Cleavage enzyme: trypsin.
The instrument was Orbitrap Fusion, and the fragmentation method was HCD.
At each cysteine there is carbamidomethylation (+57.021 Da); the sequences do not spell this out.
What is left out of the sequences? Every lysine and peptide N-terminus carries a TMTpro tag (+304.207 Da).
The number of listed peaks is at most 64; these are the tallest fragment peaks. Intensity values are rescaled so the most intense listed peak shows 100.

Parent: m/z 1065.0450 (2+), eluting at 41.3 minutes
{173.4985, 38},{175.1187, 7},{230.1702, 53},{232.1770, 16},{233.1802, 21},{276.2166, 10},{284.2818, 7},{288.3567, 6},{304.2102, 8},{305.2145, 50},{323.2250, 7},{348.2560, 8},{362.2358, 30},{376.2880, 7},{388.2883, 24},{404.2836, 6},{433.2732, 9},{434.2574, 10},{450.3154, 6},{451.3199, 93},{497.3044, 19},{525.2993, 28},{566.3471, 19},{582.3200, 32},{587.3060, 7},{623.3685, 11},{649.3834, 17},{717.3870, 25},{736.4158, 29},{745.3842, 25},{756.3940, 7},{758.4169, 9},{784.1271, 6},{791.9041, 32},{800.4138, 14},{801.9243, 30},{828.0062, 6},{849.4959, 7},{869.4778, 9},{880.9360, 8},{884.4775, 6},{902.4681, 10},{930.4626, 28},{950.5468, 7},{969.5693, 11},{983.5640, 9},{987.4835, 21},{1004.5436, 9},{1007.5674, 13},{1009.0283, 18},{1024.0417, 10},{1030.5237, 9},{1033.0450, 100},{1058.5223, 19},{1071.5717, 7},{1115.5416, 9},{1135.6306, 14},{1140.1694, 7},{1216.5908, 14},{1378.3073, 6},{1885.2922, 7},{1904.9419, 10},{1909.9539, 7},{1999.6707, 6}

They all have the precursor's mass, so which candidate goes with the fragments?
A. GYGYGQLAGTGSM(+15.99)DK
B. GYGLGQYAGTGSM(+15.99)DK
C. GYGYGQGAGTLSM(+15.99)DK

C.

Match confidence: 99%
What each peak is: y(1) 451.3199 | y(2) 566.3471 | y(4) 800.4138 | y(7) 1071.5717 | b(1) 362.2358 | b(2) 525.2993 | b(3) 582.3200 | b(4) 745.3842 | b(6) 930.4626 | b(7) 987.4835 | b(8) 1058.5223 | b(9) 1115.5416 | b(10) 1216.5908 | y(3)-CH4SO 649.3834 | y(4)-CH4SO 736.4158 | y(5)-CH4SO 849.4959 | y(6)-CH4SO 950.5468 | y(7)-CH4SO 1007.5674 | y(9)-CH4SO 1135.6306 | a(2) 497.3044 | a(4) 717.3870 | a(6) 902.4681 | a(8) 1030.5237 | prec-CH4SO^2 1033.0450 | intact tag 305.2145